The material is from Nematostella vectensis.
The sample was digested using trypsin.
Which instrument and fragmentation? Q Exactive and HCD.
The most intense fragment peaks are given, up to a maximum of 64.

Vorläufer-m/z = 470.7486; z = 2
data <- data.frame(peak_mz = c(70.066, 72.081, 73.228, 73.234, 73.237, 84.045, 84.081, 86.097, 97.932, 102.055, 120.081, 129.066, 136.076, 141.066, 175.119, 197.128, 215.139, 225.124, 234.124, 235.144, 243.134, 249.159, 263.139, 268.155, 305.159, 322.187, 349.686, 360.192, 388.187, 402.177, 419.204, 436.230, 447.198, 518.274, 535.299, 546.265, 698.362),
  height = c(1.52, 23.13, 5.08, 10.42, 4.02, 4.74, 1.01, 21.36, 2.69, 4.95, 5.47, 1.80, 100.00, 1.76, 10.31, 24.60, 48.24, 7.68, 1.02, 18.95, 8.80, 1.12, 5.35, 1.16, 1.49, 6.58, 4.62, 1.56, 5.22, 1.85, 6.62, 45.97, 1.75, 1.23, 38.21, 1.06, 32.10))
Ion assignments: 175.119 [y(1) +R]; 322.187 [y(2) +F]; 436.230 [y(3) +N]; 535.299 [y(4) +V]; 268.155 [y(4)^2]; 698.362 [y(5) +Y]; 349.686 [y(5)^2]; 243.134 [b(2) +EL]; 305.159 [y(2)-NH3]; 419.204 [y(3)-NH3]; 518.274 [y(4)-NH3]; 225.124 [b(2)-H2O]; 388.187 [b(3)-H2O]; 102.055 [a(1)]; 215.139 [a(2)]; 235.144 [int YV-CO]; 263.139 [int YV]; 72.081 [V immonium]; 84.045 [E-H2O immonium]; 86.097 [L/I immonium]; 120.081 [F immonium]; 136.076 [Y immonium]
Proposed peptide: ELYVNFR [0.99]
Modified residues: none; Calculated monoisotopic mass: 939.4814 Da; Mass error: +1.3 ppm; Share of listed intensity explained: 87%; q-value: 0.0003